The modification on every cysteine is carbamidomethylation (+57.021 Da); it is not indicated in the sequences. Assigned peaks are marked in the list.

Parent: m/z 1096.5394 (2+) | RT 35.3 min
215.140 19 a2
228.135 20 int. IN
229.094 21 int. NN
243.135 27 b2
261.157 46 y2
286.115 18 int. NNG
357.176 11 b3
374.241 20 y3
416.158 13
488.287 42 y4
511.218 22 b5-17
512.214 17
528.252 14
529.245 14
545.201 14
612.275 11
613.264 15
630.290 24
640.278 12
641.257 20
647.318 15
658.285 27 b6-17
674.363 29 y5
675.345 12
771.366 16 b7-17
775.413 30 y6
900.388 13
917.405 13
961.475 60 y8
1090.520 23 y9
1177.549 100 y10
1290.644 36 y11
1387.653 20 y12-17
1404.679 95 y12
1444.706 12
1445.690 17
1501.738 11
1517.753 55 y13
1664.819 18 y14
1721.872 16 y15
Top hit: LENNGFINLSEGETWNLNK
Conf.: 99%
Modifications: none; Formula: C96H146N26O33; Calculated monoisotopic mass: 2191.0546 Da; Precursor error: +4.4 ppm; Matched intensity: 76%; Cleavages seen: 15 of 18; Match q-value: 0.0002

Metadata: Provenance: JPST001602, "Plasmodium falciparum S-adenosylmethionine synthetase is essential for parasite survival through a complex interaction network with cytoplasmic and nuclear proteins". The sample: organism: Plasmodium falciparum; strain: NF54; extract: streptavidin pull-down of biotinylated proteins; method: nanoLC-MS/MS Orbitrap Exploris 480 DDA positive mode. The proteins were cleaved with trypsin. Fragmentation was carried out by HCD.